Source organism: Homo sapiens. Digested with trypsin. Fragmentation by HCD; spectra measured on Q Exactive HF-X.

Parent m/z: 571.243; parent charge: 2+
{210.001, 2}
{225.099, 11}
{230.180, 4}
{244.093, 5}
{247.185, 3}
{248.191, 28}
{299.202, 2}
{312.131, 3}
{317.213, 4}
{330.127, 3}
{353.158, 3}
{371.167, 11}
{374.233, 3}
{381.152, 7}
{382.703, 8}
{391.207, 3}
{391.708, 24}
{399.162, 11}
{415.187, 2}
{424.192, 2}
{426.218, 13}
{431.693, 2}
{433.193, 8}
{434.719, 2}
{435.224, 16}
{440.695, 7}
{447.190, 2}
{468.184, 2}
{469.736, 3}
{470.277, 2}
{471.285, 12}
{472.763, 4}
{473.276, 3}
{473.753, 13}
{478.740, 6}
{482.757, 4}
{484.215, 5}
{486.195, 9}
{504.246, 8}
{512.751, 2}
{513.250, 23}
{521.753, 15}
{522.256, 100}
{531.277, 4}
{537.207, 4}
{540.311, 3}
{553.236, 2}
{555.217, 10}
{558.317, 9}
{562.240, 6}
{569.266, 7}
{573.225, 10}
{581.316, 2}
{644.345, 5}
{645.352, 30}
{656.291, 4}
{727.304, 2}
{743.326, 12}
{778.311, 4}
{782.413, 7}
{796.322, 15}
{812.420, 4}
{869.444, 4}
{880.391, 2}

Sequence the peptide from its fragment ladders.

The precursor ion (m/z 571.243, charge 2+) has a neutral mass of 1140.471 Da.

The y series is read from the C-terminus and starts from water plus a proton (19.018):
y(n) 248.191: +229.173 = an unassigned stretch
y(n) 415.187: +166.996 = S(+79.97)
y(n) 569.266: +154.079 = a gap, perhaps G + P
y(n) 656.291: +87.025 = S
y(n) 743.326: +87.035 = S
y(n) 880.391: +137.065 = H
Between the last y ion and the whole peptide (MH+): 261.09 = a gap, perhaps C(+57.02) + T, or M(+15.99) + N

Reading from the N-terminal end, the b series starts at a proton (1.007):
b(n) 399.162: +398.155 = an unassigned stretch
b(n) 486.195: +87.033 = S
b(n) 573.225: +87.030 = S
b(n) 727.304: +154.079 = a gap, perhaps G + P
From the last b ion to the whole peptide (MH+ - H2O): 396.16 = an unassigned stretch

Partial sequence: [261.09]HSS[154.079]S[+79.9663][229.173].

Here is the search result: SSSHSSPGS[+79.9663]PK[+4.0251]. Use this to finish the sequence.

SSS accounts for the 261.09 gap (calc. 261.096).
PG accounts for the 154.079 gap (calc. 154.074).
PK[+4.0251] accounts for the 229.173 gap (calc. 229.173).
Its calculated mass is 1140.475 Da, and the precursor gives 1140.471.

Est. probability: 99%
Peak identities:
m/z 225.099: int SH
m/z 230.180: y2-H2O
m/z 244.093: b3-H2O
m/z 248.191: y2
m/z 312.131: int SSH
m/z 317.213: y3-H3PO4
m/z 371.167: a4
m/z 374.233: y4-H3PO4
m/z 381.152: b4-H2O
m/z 391.708: y8-H3PO4(2+)
m/z 399.162: b4
m/z 415.187: y3
m/z 431.693: y8-H2O(2+)
m/z 435.224: y9-H3PO4(2+)
m/z 440.695: y8(2+)
m/z 447.190: b10-H3PO4(2+)
m/z 468.184: b5-H2O
m/z 471.285: y5-H3PO4
m/z 478.740: y10-H3PO4(2+)
m/z 484.215: y9(2+)
m/z 486.195: b5
m/z 522.256: precursor-H3PO4(2+)
m/z 555.217: b6-H2O
m/z 558.317: y6-H3PO4
m/z 562.240: precursor-H2O(2+)
m/z 569.266: y5
m/z 573.225: b6
m/z 645.352: y7-H3PO4
m/z 656.291: y6
m/z 727.304: b8
m/z 743.326: y7
m/z 782.413: y8-H3PO4
m/z 796.322: b9-H3PO4
m/z 869.444: y9-H3PO4
m/z 880.391: y8